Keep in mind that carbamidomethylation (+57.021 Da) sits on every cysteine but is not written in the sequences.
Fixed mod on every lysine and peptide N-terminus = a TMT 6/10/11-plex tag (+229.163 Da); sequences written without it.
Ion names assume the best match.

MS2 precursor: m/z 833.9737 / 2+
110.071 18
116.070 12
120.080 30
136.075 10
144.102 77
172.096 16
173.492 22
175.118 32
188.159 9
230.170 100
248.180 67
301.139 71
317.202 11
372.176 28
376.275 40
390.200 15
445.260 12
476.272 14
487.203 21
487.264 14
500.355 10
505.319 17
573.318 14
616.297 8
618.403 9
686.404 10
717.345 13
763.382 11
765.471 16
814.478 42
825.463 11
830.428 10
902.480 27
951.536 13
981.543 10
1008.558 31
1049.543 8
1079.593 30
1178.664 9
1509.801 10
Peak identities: 376.275 = y(1)+ +K, 505.319 = y(2)+ +E, 618.403 = y(3)+ +I, 765.471 = y(4)+ +F, 981.543 = y(6)+ +TD, 317.202 = b(1)+ +S, 445.260 = b(2)+ +Q, 573.318 = b(3)+ +Q, 686.404 = b(4)+ +L, 902.480 = b(6)+ +TD, 1049.543 = b(7)+ +F, 825.463 = precursor-NH3++, 390.200 = internal FIE, 120.080 = Imm-F, 230.170 = intact tag
Putative peptide: SQQLTDFIEK
Est. probability: 99%
Monoisotopic mass: 1665.9343 Da
Intensity explained: 36%
Bond coverage: 8 of 9
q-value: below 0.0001

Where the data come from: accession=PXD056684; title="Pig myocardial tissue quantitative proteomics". This one is from Sus scrofa domesticus. Conditions of this sample: strain: Large White; material: myocardial tissue. Proteins were subjected to digestion with trypsin. Setup: Orbitrap Fusion, HCD.